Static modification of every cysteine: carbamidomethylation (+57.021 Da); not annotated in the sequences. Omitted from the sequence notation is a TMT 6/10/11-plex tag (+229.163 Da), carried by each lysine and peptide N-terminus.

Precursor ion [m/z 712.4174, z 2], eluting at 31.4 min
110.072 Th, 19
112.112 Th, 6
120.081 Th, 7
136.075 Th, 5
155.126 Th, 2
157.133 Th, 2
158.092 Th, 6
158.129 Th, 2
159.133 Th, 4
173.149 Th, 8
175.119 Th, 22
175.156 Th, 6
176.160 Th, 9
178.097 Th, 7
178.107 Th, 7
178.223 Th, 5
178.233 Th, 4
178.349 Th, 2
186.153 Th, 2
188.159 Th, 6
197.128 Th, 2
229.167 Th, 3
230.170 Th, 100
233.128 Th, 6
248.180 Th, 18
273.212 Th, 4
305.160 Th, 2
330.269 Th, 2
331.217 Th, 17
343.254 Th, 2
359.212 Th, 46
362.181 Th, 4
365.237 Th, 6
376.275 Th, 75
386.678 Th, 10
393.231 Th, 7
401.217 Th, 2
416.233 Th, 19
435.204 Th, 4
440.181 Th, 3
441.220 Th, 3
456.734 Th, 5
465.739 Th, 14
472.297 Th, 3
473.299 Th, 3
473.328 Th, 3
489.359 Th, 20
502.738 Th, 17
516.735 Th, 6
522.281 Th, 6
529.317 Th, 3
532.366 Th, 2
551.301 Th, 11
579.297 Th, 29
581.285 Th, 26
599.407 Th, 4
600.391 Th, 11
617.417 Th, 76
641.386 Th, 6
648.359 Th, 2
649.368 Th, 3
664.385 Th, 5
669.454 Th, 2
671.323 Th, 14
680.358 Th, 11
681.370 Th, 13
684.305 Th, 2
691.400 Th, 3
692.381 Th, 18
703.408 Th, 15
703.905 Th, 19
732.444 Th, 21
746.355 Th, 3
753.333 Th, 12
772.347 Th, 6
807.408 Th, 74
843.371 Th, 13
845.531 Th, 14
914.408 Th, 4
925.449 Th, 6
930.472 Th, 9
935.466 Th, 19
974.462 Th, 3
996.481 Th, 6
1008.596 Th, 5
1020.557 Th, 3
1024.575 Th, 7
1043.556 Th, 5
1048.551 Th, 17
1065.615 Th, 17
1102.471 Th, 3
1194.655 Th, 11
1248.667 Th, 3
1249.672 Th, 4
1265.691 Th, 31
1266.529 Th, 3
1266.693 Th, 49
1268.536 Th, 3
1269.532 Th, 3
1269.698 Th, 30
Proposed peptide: EGYIDQIK
Assignment confidence: 0.99
Other candidates: none in contention
PTMs: only the fixed ones
Calculated monoisotopic mass: 1422.8124 Da
Precursor error: +5.5 ppm
Intensity explained: 53%
Bond coverage: 7 of 7
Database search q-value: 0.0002
Measured neutral mass: 1422.820 Da
Residues whose order the peaks leave open: none
Assigned peaks: {"imm. Y": 136.075, "intact tag": 230.170, "a1": 331.217, "b1": 359.212, "y1": 376.275, "b2": 416.233, "y2": 489.359, "a3": 551.301, "b3": 579.297, "y3-18": 599.407, "y3-17": 600.391, "y3": 617.417, "a4": 664.385, "b4": 692.381, "precursor-18(2+)": 703.408, "precursor-17(2+)": 703.905, "y4": 732.444, "b5": 807.408, "y5": 845.531, "b6": 935.466, "y6": 1008.596, "a7": 1020.557, "b7": 1048.551, "y7": 1065.615}

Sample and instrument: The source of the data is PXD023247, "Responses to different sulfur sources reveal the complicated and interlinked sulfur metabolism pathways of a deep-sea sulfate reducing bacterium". Sample: Oceanidesulfovibrio marinus. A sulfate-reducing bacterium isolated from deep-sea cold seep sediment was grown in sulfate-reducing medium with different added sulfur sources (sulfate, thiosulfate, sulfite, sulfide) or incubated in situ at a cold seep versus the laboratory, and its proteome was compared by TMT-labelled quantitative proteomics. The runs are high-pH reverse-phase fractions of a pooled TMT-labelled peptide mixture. Sample details: run type: fraction series; strain: CS1; material: cells. The proteins underwent trypsin digestion. Instrument used: Q Exactive Plus. Fragmentation used: HCD.